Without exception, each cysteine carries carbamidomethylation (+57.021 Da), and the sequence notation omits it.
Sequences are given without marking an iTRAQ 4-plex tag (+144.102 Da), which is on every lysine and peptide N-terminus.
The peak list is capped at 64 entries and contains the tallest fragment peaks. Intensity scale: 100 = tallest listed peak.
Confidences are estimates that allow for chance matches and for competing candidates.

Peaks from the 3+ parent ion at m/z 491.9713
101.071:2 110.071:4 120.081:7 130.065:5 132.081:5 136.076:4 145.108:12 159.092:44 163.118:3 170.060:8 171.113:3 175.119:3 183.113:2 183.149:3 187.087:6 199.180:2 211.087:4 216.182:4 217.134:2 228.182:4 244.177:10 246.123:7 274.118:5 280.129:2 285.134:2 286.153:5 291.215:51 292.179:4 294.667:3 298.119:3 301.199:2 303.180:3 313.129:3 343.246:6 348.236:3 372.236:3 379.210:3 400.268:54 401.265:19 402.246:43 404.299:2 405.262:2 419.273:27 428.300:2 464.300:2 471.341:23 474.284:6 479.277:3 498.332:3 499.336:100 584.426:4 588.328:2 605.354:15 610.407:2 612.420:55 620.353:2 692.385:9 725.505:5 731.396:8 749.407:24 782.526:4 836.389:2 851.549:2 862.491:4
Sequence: VVGVLLGSWQK
Probability correct: 99%
Lower-ranked matches: none close
Modifications: only the fixed ones | Calculated mass: 1472.8959 Da | Error: -2.6 ppm | Cleavages seen: 10 of 10 | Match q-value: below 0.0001 | Source protein: 26S proteasome non-ATPase regulatory subunit 7 (Psmd7, P26516) | Protein positions: 35-45 | Observed mass: 1472.892 Da
Peak identities:
101.071 2 Q immonium
110.071 4 ?
120.081 7 ?
130.065 5 ?
132.081 5 ?
136.076 4 ?
145.108 12 whole tag
159.092 44 W immonium
163.118 3 ?
170.060 8 ?
171.113 3 internal-LG
175.119 3 ?
183.113 2 ?
183.149 3 ?
187.087 6 ?
199.180 2 ?
211.087 4 ?
216.182 4 a1
217.134 2 ?
228.182 4 ?
244.177 10 b1
246.123 7 internal-SW-CO
274.118 5 internal-SW
280.129 2 ?
285.134 2 ?
286.153 5 ?
291.215 51 y1
292.179 4 ?
294.667 3 y3-NH3++
298.119 3 ?
301.199 2 ?
303.180 3 y3++
313.129 3 ?
343.246 6 b2
348.236 3 ?
372.236 3 ?
379.210 3 ?
400.268 54 b3
401.265 19 y2-H2O
402.246 43 y2-NH3
404.299 2 ?
405.262 2 ?
419.273 27 y2
428.300 2 ?
464.300 2 ?
471.341 23 a4
474.284 6 ?
479.277 3 ?
498.332 3 ?
499.336 100 b4
584.426 4 a5
588.328 2 y3-NH3
605.354 15 y3
610.407 2 ?
612.420 55 b5
620.353 2 ?
692.385 9 y4
725.505 5 b6
731.396 8 y5-H2O
749.407 24 y5
782.526 4 b7
836.389 2 ?
851.549 2 b8-H2O
862.491 4 y6

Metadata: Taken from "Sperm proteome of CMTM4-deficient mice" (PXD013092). The sample derives from Mus musculus. The sample: material: sperm; itraq mix: Cmtm4 knockout and wild type. The digestion used trypsin. Acquired on Q Exactive.